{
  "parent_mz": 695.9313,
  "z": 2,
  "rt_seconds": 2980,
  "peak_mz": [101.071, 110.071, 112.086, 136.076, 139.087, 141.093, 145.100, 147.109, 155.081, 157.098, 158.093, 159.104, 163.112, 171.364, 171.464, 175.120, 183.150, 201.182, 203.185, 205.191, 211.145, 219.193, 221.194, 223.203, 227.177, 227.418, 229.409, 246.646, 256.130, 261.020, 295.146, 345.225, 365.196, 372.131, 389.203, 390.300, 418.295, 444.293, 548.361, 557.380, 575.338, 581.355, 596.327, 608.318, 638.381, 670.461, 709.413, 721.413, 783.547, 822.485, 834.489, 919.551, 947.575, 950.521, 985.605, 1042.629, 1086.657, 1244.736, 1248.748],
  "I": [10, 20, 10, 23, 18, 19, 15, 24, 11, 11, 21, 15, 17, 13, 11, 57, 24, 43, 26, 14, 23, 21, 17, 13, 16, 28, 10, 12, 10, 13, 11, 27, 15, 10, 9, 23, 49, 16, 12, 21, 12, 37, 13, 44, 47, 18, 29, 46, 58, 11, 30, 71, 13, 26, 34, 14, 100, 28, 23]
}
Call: [iTRAQ8plex]-TSDIILVGLR (near certain, 99%)
Elemental formula: C55[13C]7H111N16[15N]O18; Theoretical neutral mass: 1389.8498 Da; Intensity explained: 28%; Cleavages seen: 7 of 9; Cleavage: one end was not made by the enzyme
Ion assignments: 112.086 is imm(R-NH3), 158.093 is y_1-NH3, 175.120 is y_1, 345.225 is y_3, 444.293 is y_4, 557.380 is y_5, 608.318 is b_3, 670.461 is y_6, 721.413 is b_4, 783.547 is y_7, 834.489 is b_5, 947.575 is b_6, 985.605 is y_9

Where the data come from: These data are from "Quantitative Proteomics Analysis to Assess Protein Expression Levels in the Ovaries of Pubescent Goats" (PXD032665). Sample origin: Capra hircus. Recorded for this sample: strain: Anhui white goat; material: ovary; itraq mix: prepubertal and pubertal ovaries. The proteins had been digested by trypsin. Data were collected on Q Exactive HF.